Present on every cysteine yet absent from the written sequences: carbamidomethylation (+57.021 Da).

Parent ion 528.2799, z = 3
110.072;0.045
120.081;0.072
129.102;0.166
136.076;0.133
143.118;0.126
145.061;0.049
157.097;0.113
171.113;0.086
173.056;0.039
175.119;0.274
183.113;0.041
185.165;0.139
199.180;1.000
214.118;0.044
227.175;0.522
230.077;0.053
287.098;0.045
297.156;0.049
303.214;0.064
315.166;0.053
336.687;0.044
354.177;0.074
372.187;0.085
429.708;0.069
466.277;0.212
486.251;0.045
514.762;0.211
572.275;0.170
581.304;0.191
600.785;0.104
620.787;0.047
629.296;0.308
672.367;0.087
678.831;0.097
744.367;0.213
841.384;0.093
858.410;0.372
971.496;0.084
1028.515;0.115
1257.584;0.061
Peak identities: y1 = 175.119; y2 = 303.214; y3 = 466.277; y4 = 581.304; y5 = 744.367; y6 = 858.410; y6²⁺ = 429.708; y7 = 971.496; y7²⁺ = 486.251; y8 = 1028.515; y8²⁺ = 514.762; y9²⁺ = 572.275; y10²⁺ = 600.785; y11 = 1257.584; y11²⁺ = 629.296; y12²⁺ = 678.831; b2 = 227.175; y6-NH3 = 841.384; y11-NH3²⁺ = 620.787; a2 = 199.180; int. VG-CO = 129.102; int. GL-CO = 143.118; int. GN(deam)-CO = 145.061; int. VG = 157.097; int. GL = 171.113; int. GN(deam) = 173.056; int. VGG = 214.118; int. GGN(deam) = 230.077; int. GGN(deam)G = 287.098; Y immonium = 136.076
Proposed peptide: LLVGGN(deam)GLNYDYKR
Confidence: 0.99
Mods: deamidation on N6
Calculated mass: 1581.8151 Da
Matched intensity: 88%
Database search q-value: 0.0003
Organism: Aliivibrio salmonicida
Measured neutral mass: 1581.818 Da

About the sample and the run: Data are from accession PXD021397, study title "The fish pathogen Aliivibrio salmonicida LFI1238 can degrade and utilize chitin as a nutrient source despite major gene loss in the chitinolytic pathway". Sample origin: Aliivibrio salmonicida LFI1238. Conditions of this sample: strain: LFI1238; medium: minimal medium with 1% beta-chitin as sole carbon source; time: mid-exponential phase. The peptides come from proteins digested with trypsin. Instrument: Q Exactive; fragmentation: HCD.